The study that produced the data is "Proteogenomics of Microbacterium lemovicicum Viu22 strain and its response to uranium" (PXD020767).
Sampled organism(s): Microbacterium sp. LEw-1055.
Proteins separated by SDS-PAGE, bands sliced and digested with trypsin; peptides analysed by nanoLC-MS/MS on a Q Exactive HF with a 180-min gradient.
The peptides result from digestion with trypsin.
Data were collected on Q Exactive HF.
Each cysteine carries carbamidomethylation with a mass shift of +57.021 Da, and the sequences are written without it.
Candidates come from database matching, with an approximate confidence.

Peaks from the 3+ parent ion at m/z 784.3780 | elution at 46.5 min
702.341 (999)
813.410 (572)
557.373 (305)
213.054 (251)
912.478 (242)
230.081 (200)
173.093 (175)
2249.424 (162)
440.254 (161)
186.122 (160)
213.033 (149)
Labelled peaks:
m/z 702.34: y7
m/z 173.09: b2 +TA
m/z 813.41: b9
m/z 912.48: b10 +V
m/z 186.12: GK internal
m/z 440.25: PATAV internal
Peptide matches:
  TAGKDPATAVVVYM[Oxidation]GGDPTDGNAK [60%]